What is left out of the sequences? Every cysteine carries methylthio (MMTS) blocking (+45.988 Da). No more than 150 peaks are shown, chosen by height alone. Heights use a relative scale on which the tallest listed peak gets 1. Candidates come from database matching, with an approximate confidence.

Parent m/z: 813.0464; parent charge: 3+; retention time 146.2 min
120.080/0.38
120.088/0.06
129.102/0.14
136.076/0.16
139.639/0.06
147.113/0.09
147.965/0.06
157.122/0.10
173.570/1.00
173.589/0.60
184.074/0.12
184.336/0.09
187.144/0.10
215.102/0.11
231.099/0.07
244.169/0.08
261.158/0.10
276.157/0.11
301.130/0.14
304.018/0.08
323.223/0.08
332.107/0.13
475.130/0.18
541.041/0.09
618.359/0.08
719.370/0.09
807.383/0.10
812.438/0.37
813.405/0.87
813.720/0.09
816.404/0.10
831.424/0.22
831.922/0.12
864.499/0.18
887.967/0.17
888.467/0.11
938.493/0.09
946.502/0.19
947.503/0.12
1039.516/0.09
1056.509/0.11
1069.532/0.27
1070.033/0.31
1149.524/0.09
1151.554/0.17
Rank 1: (pyro)-QCVDSTLTEEDKIHATTFIEK [highly likely]
Monoisotopic mass: 2436.1189 Da | Precursor error: -0.6 ppm | Matched intensity: 26% | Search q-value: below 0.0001 | Neutral mass: 2436.117 Da | Stretches of unproven order: Q1-V3, T8-I13, H14-I19
Fragment annotation:
immonium F 120.08
y(1)-18 129.10
y(1) 147.11
y(2) 276.16
a(3) 332.11
b(4) 475.13
y(14)^2 831.42
y(14)^2+i 831.92
y(15)^2 887.97
y(15)^2+i 888.47
y(16)^2 938.49
y(8) 946.50
y(8)+i 947.50
y(18)^2 1039.52

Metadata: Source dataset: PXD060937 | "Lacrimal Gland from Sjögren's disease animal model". The sample material stems from Mus musculus. Sample conditions: material: lacrimal gland; strain: NOR/LtJ (NOD-derived); health: Sjögren's disease model (dry eye); time: 38 weeks of age; extract: urea lysate, S-Trap tryptic digest. Cleaved with trypsin. Setup: Orbitrap Fusion ETD, HCD.